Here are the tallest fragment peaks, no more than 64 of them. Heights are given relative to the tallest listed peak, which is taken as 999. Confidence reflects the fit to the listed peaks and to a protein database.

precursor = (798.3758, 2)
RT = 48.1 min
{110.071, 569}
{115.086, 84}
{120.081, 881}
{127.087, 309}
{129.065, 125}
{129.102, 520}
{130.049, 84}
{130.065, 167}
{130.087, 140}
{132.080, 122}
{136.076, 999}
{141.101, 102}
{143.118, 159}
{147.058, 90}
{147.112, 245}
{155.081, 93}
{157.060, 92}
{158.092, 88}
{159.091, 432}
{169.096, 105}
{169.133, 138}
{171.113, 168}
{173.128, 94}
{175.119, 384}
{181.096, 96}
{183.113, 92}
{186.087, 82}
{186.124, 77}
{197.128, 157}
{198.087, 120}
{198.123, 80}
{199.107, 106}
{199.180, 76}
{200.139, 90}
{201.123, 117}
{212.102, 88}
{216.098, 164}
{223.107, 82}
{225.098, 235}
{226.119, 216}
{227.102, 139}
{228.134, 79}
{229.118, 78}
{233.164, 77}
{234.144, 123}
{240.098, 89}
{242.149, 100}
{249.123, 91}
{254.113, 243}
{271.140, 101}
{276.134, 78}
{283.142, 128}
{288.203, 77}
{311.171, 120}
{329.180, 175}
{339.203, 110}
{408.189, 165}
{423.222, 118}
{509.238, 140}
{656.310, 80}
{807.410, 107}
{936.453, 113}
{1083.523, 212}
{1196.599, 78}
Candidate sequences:
#1 LGIYSDAGYFTC[+71.0371]SK: tentative, 40%
Observed mass: 1594.737 Da
Peak annotations: Y immonium at 136.076 | F immonium at 120.081 | y1-H2O at 129.102 | y1 at 147.112 | b2 at 171.113 | y3 at 408.189 | a2 at 143.118 | y1-NH3 at 130.087 | y4 at 509.238 | y2 at 234.144 | y5 at 656.310

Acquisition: Protease: trypsin. Fragmentation technique: HCD.